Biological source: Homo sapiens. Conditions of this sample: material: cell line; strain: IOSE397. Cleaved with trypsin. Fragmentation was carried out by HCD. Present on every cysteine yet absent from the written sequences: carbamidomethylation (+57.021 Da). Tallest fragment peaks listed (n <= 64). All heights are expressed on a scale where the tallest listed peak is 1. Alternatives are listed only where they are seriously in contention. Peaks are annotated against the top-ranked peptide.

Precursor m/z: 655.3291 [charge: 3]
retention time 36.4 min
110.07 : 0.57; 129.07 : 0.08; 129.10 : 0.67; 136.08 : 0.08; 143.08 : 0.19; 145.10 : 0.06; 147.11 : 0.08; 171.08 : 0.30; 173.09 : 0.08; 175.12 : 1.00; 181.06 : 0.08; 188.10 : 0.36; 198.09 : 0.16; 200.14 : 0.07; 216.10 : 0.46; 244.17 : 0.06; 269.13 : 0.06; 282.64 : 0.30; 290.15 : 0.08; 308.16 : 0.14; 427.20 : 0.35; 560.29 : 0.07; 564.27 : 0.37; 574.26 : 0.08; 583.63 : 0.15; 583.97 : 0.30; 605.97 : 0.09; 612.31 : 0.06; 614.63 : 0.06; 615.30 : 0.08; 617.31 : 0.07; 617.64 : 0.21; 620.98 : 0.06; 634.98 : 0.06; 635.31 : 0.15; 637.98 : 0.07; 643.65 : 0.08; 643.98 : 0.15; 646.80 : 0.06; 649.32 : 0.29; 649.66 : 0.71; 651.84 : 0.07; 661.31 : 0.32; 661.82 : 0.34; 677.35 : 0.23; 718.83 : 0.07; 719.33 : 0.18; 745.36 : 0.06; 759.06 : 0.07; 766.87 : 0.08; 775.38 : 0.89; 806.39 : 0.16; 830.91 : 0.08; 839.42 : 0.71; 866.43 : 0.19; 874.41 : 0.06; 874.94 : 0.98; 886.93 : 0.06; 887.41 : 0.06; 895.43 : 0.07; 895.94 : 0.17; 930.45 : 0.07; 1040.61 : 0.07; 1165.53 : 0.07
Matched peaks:
ion	m/z
y_1	175.12
y_2	290.15
y_3	427.20
y_4	564.27
y_4^2	282.64
y_5	677.35
y_6	806.39
y_9	1165.53
y_10^2	661.31
y_11^2	718.83
y_12^2	775.38
y_13^2	839.42
y_14^2	874.94
y_14^3	583.63
y_15^3	617.31
b_2	216.10
b_15^2	895.43
y_9-H2O^2	574.26
y_12-NH3^2	766.87
y_13-NH3^2	830.91
y_14-NH3^2	866.43
b_2-H2O	198.09
b_3-H2O	269.13
b_11-H2O^2	635.31
a_2	188.10
p-H2O^3	649.32
p-NH3^3	649.66
internal-TA-CO	145.10
internal-TA	173.09
internal-AK	200.14
Imm-H	110.07
y_14^3 iso1	583.97
y_10^2 iso1	661.82
Peptide: NTAKLDRETEELHHDR
How sure: confident
Chemical formula: C80H130N28O30
Error: +7.5 ppm
Intensity explained: 73%
Bonds covered: 13 of 15
Neutral mass: 1962.965 Da